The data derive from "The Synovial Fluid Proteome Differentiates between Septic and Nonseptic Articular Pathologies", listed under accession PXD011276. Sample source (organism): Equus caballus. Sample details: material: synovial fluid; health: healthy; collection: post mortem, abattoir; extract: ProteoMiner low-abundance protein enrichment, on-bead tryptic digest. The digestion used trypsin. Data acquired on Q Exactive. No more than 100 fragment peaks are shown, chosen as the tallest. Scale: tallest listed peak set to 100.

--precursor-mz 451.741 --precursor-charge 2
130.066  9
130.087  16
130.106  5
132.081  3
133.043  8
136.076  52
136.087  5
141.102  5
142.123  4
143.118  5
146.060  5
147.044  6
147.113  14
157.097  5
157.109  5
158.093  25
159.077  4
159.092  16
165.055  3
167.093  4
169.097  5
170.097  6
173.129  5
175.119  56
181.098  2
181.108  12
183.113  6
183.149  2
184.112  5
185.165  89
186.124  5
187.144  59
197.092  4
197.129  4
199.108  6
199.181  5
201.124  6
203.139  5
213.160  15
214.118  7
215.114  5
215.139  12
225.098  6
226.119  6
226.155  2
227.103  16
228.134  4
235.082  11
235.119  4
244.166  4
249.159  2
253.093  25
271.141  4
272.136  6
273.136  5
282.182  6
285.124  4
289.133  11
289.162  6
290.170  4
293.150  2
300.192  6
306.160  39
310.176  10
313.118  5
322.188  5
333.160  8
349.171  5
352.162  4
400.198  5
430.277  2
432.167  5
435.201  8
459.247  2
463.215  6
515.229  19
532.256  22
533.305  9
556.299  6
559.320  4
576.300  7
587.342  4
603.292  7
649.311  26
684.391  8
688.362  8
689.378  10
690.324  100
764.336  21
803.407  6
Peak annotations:
175.119	y1 +R
306.160	y2 +M
435.201	y3 +E
532.256	y4 +P
603.292	y5 +A
690.324	y6 +S
803.407	y7 +I
213.160	b2 +VI
300.192	b3 +S
157.109	y1-H2O
158.093	y1-NH3
289.133	y2-NH3
515.229	y4-NH3
282.182	b3-H2O
185.165	a2
141.102	int(AP-CO)
159.077	int(SA)
169.097	int(AP)
173.129	int(IS-CO)
183.113	int(IS-H2O)
199.108	int(PE-CO)
201.124	int(IS)
227.103	int(PE)
Best hit: VISAPEMR (0.99)
Modifications: none
Theoretical neutral mass: 901.4691 Da
Matched intensity: 46%
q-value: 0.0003
Measured neutral mass: 901.467 Da
Stretches of unproven order: none